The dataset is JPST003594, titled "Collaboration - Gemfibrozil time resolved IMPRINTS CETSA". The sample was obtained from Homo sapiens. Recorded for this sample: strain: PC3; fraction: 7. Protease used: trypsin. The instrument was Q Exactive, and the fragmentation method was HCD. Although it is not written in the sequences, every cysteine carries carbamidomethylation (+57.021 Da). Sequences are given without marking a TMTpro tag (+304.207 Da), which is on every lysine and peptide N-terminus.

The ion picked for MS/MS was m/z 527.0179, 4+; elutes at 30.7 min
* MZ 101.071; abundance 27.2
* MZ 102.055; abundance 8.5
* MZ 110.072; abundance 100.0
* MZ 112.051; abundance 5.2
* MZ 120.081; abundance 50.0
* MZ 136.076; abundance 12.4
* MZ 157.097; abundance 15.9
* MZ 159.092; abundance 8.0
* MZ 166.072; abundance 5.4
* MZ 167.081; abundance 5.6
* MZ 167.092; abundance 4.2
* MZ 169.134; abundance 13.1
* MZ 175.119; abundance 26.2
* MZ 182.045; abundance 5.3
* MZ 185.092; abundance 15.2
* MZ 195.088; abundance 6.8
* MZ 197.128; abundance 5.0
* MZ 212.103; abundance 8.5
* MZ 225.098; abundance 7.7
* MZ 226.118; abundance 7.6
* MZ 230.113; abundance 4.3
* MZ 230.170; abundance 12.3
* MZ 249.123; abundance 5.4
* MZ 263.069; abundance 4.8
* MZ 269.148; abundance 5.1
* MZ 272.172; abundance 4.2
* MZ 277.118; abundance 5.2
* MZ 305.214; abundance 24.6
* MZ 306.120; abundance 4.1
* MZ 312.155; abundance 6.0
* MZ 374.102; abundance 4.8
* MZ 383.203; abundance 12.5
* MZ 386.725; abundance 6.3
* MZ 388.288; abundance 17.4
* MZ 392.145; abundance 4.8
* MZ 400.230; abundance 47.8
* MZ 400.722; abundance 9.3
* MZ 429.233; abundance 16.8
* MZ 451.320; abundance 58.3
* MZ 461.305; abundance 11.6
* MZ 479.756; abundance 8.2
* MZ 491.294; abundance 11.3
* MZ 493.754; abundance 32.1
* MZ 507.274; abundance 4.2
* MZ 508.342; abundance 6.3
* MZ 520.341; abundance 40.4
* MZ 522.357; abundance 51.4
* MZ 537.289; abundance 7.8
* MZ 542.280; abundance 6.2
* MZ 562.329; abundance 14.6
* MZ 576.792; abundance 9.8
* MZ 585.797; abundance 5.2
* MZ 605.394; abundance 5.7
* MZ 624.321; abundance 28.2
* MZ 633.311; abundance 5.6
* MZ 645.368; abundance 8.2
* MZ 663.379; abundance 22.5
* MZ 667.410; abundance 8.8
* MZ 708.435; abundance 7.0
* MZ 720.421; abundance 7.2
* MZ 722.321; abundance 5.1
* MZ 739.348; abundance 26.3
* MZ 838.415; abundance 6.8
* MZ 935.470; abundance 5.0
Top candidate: WATHGEPSPVN[+0.9840]SHPQR
Certainty: firm
Other possibilities: none found
Theoretical neutral mass: 2104.0411 Da | Error: +0.7 ppm | Backbone bonds with an ion: 14 of 15 | Protein match: Glutamine--fructose-6-phosphate aminotransferase [isomerizing] 1 (GFPT1, Q06210) | Location: 96-111 | Neutral mass: 2104.042 Da | Residues the ladder does not order: P14-Q15
Peak annotations: imm H 110.072; y3 400.230; b6^2 493.754; y5 624.321; imm Q 101.071; y6 739.348; y1 175.119; tag ion 305.214; b3 663.379; b5^2 429.233; int PS-28 157.097; int PS 185.092; b2 562.329; int PV-28 169.134; y3-17 383.203; b1 491.294; b8-18^2 576.792; b4^2 400.722; imm E 102.055; b3-18 645.368; imm W 159.092; y4 537.289; int SH 225.098; int PQ 226.118; int HG 195.088; y7 838.415; b7^2 542.280; int PVN[+0.9840] 312.155; int PS-18 167.081; b8^2 585.797; y4^2 269.148; y6-17 722.321; y8 935.470; int PV 197.128; int HG-28 167.092